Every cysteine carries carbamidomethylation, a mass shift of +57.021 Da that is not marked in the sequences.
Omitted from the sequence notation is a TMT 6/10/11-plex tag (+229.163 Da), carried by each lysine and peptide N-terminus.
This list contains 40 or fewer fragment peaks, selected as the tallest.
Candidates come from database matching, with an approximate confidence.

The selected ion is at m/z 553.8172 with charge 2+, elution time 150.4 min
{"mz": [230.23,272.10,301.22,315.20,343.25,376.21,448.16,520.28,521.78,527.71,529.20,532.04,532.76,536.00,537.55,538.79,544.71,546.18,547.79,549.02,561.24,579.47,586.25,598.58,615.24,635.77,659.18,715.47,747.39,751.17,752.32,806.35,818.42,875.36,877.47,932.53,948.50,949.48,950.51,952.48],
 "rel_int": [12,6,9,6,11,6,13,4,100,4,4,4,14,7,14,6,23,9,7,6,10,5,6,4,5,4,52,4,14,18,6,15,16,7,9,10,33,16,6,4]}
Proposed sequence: AFLWAGGR (prob. 99%)
PTMs: only the fixed ones
Elemental formula: C50[13C]4H80N13[15N]O11
Theoretical neutral mass: 1105.6236 Da
Explained intensity: 37%
Observed mass: 1105.620 Da
Assigned peaks:
546.18: y5
659.18: y6 +L
806.35: y7 +F
301.22: b1 +A
448.16: b2 +F
561.24: b3 +L
747.39: b4 +W
818.42: b5 +A
875.36: b6 +G
932.53: b7 +G
272.10: y3-NH3
529.20: y5-NH3
544.71: precursor-H2O++

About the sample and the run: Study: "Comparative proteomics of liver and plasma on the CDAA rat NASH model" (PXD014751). Sample organism: Rattus norvegicus. Proteolysis was carried out with trypsin. These are CID spectra acquired on Orbitrap Fusion Lumos. MS2 resolution: low (0.5 m/z tolerance).